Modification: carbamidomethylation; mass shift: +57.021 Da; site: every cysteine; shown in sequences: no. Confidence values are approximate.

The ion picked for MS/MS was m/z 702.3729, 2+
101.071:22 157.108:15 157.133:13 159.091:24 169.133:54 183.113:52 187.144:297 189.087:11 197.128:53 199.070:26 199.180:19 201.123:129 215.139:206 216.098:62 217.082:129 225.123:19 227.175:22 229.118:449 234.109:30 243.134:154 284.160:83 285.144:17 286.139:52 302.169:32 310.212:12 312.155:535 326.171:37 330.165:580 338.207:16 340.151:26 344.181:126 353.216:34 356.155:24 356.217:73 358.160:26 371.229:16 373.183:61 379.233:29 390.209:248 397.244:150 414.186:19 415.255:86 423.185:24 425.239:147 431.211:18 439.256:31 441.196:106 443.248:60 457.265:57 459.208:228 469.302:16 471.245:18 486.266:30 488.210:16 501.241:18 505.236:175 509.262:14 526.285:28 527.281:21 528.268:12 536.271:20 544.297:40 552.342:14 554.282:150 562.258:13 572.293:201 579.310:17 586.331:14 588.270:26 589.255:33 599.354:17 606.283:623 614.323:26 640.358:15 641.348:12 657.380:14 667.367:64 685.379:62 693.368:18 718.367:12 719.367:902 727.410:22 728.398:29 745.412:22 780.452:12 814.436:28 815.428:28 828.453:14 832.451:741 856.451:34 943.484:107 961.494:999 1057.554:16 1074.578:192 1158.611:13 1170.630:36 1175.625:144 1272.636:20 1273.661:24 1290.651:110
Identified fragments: {"234.11": "y2", "390.21": "y3", "505.24": "y4", "606.28": "y5", "719.37": "y6", "832.45": "y7", "961.49": "y8", "1074.58": "y9", "1175.63": "y10", "1290.65": "y11", "229.12": "b2", "330.17": "b3", "443.25": "b4", "572.29": "b5", "685.38": "b6", "1170.63": "b10", "216.10": "y2-H2O", "217.08": "y2-NH3", "373.18": "y3-NH3", "488.21": "y4-NH3", "588.27": "y5-H2O", "589.26": "y5-NH3", "814.44": "y7-H2O", "815.43": "y7-NH3", "943.48": "y8-H2O", "1057.55": "y9-NH3", "579.31": "y10-H2O^2", "1272.64": "y11-H2O", "312.16": "b3-H2O", "425.24": "b4-H2O", "554.28": "b5-H2O", "667.37": "b6-H2O", "780.45": "b7-H2O", "201.12": "a2", "302.17": "a3", "415.26": "a4", "544.30": "a5", "657.38": "a6", "693.37": "precursor-H2O^2", "187.14": "internal TI-CO", "197.13": "internal TI-H2O", "199.18": "internal II-CO", "215.14": "internal TI", "225.12": "internal IE-H2O", "227.18": "internal II", "243.13": "internal IE", "326.17": "internal TIE-H2O", "338.21": "internal IEI-H2O", "344.18": "internal TIE", "356.22": "internal IEI", "457.27": "internal TIEI", "459.21": "internal DTIE", "469.30": "internal IEII", "486.27": "internal ITDR", "501.24": "internal TDRQ", "101.07": "immonium Q"}
Candidate: IDTIEIITDRQS
Assignment confidence: confident
Other possibilities: none close
Chemical formula: C59H102N16O23; Theoretical neutral mass: 1402.7304 Da; Precursor mass error: +0.6 ppm; Bonds covered: 10 of 11; Protein match: Heterogeneous nuclear ribonucleoproteins A2/B1 (HNRNPA2B1, P22626); Measured neutral mass: 1402.731 Da

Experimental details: The sample was obtained from Homo sapiens. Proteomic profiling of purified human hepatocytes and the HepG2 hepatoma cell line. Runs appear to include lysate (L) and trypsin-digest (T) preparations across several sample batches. Fragmentation used: HCD.